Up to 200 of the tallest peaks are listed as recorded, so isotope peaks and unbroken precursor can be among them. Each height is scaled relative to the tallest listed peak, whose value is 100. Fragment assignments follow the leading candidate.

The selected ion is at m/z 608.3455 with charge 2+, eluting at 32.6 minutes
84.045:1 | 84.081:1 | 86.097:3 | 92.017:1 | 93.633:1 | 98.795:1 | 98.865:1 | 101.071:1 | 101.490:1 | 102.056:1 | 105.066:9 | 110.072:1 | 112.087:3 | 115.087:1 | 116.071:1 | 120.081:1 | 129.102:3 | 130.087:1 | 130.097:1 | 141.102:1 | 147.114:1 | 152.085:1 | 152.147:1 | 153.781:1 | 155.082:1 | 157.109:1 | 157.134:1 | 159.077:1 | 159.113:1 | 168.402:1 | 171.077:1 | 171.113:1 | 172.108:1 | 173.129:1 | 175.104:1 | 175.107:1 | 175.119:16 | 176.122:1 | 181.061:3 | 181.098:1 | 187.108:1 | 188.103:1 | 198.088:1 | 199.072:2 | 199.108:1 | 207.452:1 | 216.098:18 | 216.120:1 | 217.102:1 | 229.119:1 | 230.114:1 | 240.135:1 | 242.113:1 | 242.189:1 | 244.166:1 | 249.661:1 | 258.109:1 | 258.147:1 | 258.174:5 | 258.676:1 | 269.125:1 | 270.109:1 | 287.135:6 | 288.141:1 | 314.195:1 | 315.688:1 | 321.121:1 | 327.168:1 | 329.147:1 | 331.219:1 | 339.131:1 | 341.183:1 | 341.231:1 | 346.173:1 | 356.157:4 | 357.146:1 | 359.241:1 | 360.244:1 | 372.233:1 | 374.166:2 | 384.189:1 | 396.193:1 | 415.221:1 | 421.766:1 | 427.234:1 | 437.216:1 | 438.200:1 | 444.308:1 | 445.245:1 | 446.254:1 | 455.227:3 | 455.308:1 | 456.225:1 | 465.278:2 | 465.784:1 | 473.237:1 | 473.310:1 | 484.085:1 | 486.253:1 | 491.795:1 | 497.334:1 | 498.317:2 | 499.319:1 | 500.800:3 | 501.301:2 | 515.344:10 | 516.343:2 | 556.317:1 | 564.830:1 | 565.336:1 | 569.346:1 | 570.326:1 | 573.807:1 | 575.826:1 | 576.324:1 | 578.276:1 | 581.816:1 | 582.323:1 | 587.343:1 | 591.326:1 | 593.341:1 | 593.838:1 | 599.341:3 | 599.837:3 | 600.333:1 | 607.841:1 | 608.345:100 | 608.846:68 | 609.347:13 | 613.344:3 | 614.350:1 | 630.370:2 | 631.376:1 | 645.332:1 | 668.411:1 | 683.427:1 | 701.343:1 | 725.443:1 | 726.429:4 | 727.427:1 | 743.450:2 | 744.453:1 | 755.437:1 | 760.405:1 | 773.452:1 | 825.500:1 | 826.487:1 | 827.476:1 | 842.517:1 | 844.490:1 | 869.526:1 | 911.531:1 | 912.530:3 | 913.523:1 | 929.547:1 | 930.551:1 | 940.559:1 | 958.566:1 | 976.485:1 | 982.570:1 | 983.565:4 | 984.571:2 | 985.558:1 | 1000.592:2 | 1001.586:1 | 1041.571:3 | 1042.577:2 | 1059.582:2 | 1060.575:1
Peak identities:
- y1, 175.119
- y2, 331.219
- y3, 444.308
- y4, 515.344
- y5, 630.370
- y5²⁺, 315.688
- y6, 743.450
- y6²⁺, 372.233
- y7, 842.517
- y7²⁺, 421.766
- y8, 929.547
- y8²⁺, 465.278
- y9, 1000.592
- y9²⁺, 500.800
- y10²⁺, 564.830
- b2, 216.098
- b3, 287.135
- b4, 374.166
- b5, 473.237
- b7, 701.343
- b10, 1041.571
- y1-H2O, 157.109
- y2-NH3, 314.195
- y4-H2O, 497.334
- y4-NH3, 498.317
- y5-NH3, 613.344
- y6-H2O, 725.443
- y6-NH3, 726.429
- y7-NH3, 825.500
- y8-H2O, 911.531
- y8-NH3, 912.530
- y9-H2O, 982.570
- y9-NH3, 983.565
- y9-H2O²⁺, 491.795
- y10-NH3²⁺, 556.317
- b2-H2O, 198.088
- b2-NH3, 199.072
- b3-H2O, 269.125
- b3-NH3, 270.109
- b4-H2O, 356.157
- b4-NH3, 357.146
- b5-H2O, 455.227
- a2, 188.103
- a4, 346.173
- a5, 445.245
- precursor-H2O²⁺, 599.341
- precursor²⁺, 608.345
- internal AS, 159.077
- internal SV-CO, 159.113
- internal SV, 187.108
- internal LD, 229.119
- internal ASV-H2O, 240.135
- internal ASV, 258.147
- internal AIR, 341.231
- internal SVLD, 415.221
- Imm-Q-NH3, 84.045
- Imm-L/I, 86.097
- Imm-Q, 101.071
- Imm-R-NH3, 112.087
- y1 M+1, 176.122
- b2 M+1, 217.102
- b3 M+1, 288.141
- y8²⁺ M+1, 465.784
- y4-NH3 M+1, 499.319
- y9²⁺ M+1, 501.301
- y4 M+1, 516.343
- y10²⁺ M+1, 565.336
- precursor-H2O²⁺ M+1, 599.837
- precursor-H2O²⁺ M+2, 600.333
- precursor²⁺ M+1, 608.846
- precursor²⁺ M+2, 609.347
- y5-NH3 M+1, 614.350
- y5 M+1, 631.376
- y6-NH3 M+1, 727.427
- y6 M+1, 744.453
- y8 M+1, 930.551
- y9-NH3 M+1, 984.571
- b10 M+1, 1042.577
Call: SQASVLDAIRR
Conf.: 99%
Alternative assignments: none found
Modifications: none
Chemical formula: C50H90N18O17
Precursor error: +2.7 ppm
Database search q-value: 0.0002
Precursor neutral mass: 1214.676 Da
Residues whose order the peaks leave open: none

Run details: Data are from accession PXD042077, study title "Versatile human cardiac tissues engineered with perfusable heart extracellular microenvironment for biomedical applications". The origin of the sample is Sus scrofa domesticus. Sample details: material: decellularized heart extracellular matrix hydrogel. Enzyme: trypsin. These are HCD spectra acquired on Q Exactive HF.